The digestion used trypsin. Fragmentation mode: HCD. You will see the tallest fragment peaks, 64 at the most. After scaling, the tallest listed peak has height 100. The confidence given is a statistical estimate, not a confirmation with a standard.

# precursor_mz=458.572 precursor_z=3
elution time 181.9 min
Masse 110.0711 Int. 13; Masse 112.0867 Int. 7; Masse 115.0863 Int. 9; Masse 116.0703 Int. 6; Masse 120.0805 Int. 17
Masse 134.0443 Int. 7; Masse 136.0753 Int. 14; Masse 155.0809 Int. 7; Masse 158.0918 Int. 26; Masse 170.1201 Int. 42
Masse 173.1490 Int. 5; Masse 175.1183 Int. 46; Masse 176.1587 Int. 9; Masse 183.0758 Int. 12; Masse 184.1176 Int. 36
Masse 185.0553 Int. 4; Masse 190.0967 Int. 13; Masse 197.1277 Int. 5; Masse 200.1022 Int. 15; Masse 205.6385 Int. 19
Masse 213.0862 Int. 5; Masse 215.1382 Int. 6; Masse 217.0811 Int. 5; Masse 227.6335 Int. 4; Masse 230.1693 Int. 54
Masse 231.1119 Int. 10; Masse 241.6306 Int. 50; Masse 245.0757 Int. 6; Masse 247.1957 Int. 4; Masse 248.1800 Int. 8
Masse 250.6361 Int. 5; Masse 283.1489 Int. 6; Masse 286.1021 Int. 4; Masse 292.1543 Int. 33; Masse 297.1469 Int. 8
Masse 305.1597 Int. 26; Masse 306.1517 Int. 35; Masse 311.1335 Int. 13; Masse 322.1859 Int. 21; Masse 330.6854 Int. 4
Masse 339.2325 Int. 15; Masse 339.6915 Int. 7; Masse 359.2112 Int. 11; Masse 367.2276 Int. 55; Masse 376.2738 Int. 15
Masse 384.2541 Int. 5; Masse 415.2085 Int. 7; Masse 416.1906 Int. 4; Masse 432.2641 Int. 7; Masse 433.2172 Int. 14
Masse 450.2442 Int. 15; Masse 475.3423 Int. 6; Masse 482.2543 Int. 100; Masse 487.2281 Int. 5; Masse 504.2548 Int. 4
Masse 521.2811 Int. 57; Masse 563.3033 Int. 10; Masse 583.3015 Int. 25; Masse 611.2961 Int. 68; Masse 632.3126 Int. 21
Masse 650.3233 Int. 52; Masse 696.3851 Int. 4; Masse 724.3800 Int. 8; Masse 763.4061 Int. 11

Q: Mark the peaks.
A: y1 175.12, y2 322.19, y3 450.24, y4 521.28, y5 650.32, y6 763.41, b1 367.23, b1(2+) 184.12, b2 482.25, b2(2+) 241.63, b3 611.30, b3(2+) 306.15, b4 724.38, y1-17 158.09, y2-17 305.16, y3-17 433.22, y4-17 504.25, y5-18 632.31, b3-18(2+) 297.15, a1 339.23, a3 583.30, a4 696.39, AQ internal 200.10, DE-28 internal 217.08, DE internal 245.08, imm H 110.07, imm R-17 112.09, imm F 120.08, tag ion 230.17

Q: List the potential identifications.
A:
- (tmt)-HDELEAQFR | 99%

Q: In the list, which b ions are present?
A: b1, b2, b3 and b4.

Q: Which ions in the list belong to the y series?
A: y1, y2, y3, y4, y5 and y6.

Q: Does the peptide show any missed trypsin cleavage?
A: No.

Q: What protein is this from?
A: Uncharacterized protein (CHLRE_09g416350v5, A8J513), residues 48 to 56.